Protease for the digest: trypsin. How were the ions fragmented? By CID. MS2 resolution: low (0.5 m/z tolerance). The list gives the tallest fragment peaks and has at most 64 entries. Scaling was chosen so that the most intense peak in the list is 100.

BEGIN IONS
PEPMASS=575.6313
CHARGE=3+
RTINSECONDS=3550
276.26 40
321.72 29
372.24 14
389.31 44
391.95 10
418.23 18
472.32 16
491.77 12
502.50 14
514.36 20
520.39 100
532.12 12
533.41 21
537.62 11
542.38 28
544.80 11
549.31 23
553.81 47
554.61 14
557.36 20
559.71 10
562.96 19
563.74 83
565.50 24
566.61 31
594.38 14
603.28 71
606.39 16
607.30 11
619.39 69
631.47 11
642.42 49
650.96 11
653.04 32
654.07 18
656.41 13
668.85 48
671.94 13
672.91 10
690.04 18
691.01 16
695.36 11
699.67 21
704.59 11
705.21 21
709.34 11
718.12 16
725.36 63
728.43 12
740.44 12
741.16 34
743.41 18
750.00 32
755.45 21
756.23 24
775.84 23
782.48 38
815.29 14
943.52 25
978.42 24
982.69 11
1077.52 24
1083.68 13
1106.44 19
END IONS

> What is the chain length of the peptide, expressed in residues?
It contains 15 residues.

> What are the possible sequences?
KPEIMSDAAYVMLTR
Reliability: 0.99
Alternative assignments: none in contention

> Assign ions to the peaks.
276.26 y2; 372.24 y3-NH3; 389.31 y3; 391.95 y6^2+; 472.32 b9^2+; 520.39 y4; 544.80 b10-H2O^2+; 553.81 b10^2+; 563.74 y10^2+; 594.38 b11-H2O^2+; 603.28 b11^2+; 619.39 y5; 668.85 b12^2+; 725.36 b13^2+; 775.84 b14^2+; 782.48 y6; 943.52 b9

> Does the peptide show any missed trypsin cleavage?
The peptide contains none.